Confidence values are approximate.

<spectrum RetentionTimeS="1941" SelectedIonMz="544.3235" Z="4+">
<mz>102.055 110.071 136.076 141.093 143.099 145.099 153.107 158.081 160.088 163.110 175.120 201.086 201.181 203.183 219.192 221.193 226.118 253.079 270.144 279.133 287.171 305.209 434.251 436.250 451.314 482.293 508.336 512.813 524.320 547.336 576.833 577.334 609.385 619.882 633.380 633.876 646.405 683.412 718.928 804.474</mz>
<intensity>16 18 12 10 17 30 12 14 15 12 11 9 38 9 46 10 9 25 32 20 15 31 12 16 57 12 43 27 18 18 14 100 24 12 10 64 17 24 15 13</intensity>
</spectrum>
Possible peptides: {"(itraq8)-SAEK(itraq8)ELVAETGK(itraq8)": "99%"}
Chemical formula: C74[13C]21H164N23[15N]3O30 | Calculated monoisotopic mass: 2173.2722 Da | Share of listed intensity explained: 47% | Species: Penaeus vannamei
Fragment matches: 451.314 is y1, 508.336 is y2, 609.385 is y3, 512.813 is b4++, 577.334 is b5++, 633.876 is b6++, 683.412 is b7++, 718.928 is b8++, 633.380 is AEK(itraq8) internal, 804.474 is EK(itraq8)EL internal, 102.055 is E immonium, 305.209 is cleaved tag

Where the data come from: The sample derives from Penaeus vannamei. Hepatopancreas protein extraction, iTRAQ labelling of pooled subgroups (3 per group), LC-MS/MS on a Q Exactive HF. Conditions of this sample: material: hepatopancreas; treatment: white spot syndrome virus infection; time: 12 h post infection. Enzyme used for proteolysis: trypsin. The instrument in this experiment was Q Exactive HF.